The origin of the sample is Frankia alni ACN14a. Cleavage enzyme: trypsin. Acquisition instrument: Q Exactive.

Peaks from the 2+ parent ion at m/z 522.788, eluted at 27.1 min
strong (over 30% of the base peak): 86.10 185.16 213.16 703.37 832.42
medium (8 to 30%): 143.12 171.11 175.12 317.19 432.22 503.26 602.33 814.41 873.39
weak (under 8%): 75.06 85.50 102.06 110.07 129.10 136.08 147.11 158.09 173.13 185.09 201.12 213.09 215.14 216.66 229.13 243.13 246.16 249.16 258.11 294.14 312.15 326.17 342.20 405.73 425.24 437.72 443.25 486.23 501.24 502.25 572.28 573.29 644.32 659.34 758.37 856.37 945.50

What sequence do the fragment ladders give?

For the precursor at m/z 522.788 in charge state 2+, the neutral mass is 1043.561 Da.

The y series goes from the C-terminus, and its starting value is water plus a proton (19.018):
y1 175.12: +156.10 = R
y2 246.16: +71.04 = A
y3 317.19: +71.03 = A
y4 432.22: +115.03 = D
y5 503.26: +71.04 = A
y6 602.33: +99.07 = V
y7 703.37: +101.04 = T
y8 832.42: +129.05 = E
y9 945.50: +113.08 = L/I
Last y -> MH+ (whole peptide): 99.07 = V

b series, reading in from the N-terminus, initial value a proton (1.007):
b2 213.16: +212.15 = perhaps L/I + V (order unknown)
b3 342.20: +129.04 = E
b4 443.25: +101.05 = T

VIETVADAAR is the matched peptide, and its calculated mass is 1043.561 Da. These steps cannot tell L from I.

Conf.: confident
Annotation: 86.10 (imm. L/I), 102.06 (imm. E), 143.12 (int VA-CO), 158.09 (y1-NH3), 171.11 (int VA), 173.13 (int TV-CO), 175.12 (y1), 185.16 (a2), 201.12 (int TV), 213.16 (b2), 215.14 (int IE-CO), 229.13 (y2-NH3), 243.13 (int IE), 246.16 (y2), 258.11 (int ADA), 317.19 (y3), 342.20 (b3), 425.24 (b4-H2O), 432.22 (y4), 443.25 (b4), 486.23 (y5-NH3), 503.26 (y5), 602.33 (y6), 703.37 (y7), 814.41 (y8-H2O), 832.42 (y8), 945.50 (y9)